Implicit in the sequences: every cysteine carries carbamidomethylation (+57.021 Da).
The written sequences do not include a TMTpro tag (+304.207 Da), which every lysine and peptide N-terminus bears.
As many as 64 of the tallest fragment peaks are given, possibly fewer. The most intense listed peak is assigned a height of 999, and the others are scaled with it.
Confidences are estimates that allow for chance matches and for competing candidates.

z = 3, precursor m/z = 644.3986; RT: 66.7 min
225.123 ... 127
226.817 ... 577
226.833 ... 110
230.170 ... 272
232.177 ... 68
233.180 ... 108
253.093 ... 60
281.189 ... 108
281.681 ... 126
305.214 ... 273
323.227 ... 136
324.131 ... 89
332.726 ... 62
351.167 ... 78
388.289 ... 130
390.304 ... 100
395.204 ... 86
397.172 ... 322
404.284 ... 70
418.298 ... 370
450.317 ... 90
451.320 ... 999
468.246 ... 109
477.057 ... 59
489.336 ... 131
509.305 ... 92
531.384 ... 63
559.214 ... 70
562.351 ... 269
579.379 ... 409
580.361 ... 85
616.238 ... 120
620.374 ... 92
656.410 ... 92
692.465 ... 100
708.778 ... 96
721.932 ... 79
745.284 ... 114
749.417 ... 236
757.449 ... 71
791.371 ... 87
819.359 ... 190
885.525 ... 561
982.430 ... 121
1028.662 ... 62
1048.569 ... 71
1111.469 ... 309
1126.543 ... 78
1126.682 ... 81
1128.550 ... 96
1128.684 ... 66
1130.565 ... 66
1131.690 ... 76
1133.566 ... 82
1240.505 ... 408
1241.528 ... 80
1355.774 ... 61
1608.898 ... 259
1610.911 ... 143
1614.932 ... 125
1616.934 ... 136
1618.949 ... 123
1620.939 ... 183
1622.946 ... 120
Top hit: LAMELGEKK
Confidence: secure
Modifications: only the fixed ones
Molecular formula: C68[13C]21H154N14[15N]6O23S
Source protein: Lipoprotein (Bd1037, Q6MP30)
Organism: Bdellovibrio bacteriovorus
Order taken from the database: L5-E7
Fragment annotation:
225.123 ... 127 = unknown
226.817 ... 577 = unknown
226.833 ... 110 = unknown
230.170 ... 272 = unknown
232.177 ... 68 = unknown
233.180 ... 108 = unknown
253.093 ... 60 = unknown
281.189 ... 108 = unknown
281.681 ... 126 = unknown
305.214 ... 273 = cleaved tag
323.227 ... 136 = unknown
324.131 ... 89 = unknown
332.726 ... 62 = unknown
351.167 ... 78 = unknown
388.289 ... 130 = unknown
390.304 ... 100 = a1
395.204 ... 86 = unknown
397.172 ... 322 = unknown
404.284 ... 70 = unknown
418.298 ... 370 = b1
450.317 ... 90 = unknown
451.320 ... 999 = y1
468.246 ... 109 = unknown
477.057 ... 59 = unknown
489.336 ... 131 = b2
509.305 ... 92 = unknown
531.384 ... 63 = unknown
559.214 ... 70 = unknown
562.351 ... 269 = unknown
579.379 ... 409 = unknown
580.361 ... 85 = unknown
616.238 ... 120 = unknown
620.374 ... 92 = b3
656.410 ... 92 = y6++
692.465 ... 100 = unknown
708.778 ... 96 = unknown
721.932 ... 79 = y7++
745.284 ... 114 = unknown
749.417 ... 236 = b4
757.449 ... 71 = y8++
791.371 ... 87 = unknown
819.359 ... 190 = unknown
885.525 ... 561 = unknown
982.430 ... 121 = unknown
1028.662 ... 62 = unknown
1048.569 ... 71 = b7
1111.469 ... 309 = unknown
1126.543 ... 78 = unknown
1126.682 ... 81 = unknown
1128.550 ... 96 = unknown
1128.684 ... 66 = unknown
1130.565 ... 66 = unknown
1131.690 ... 76 = unknown
1133.566 ... 82 = unknown
1240.505 ... 408 = unknown
1241.528 ... 80 = unknown
1355.774 ... 61 = unknown
1608.898 ... 259 = unknown
1610.911 ... 143 = unknown
1614.932 ... 125 = unknown
1616.934 ... 136 = unknown
1618.949 ... 123 = unknown
1620.939 ... 183 = unknown
1622.946 ... 120 = unknown

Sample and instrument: Organism of origin: Bdellovibrio bacteriovorus HD100. Conditions of this sample: strain: HD100 and K-12 MG1655; material: cell pellet; genotype: wild type; medium: Ca/HEPES buffer. Digestion: trypsin. Note that the instrument was Orbitrap Fusion Lumos.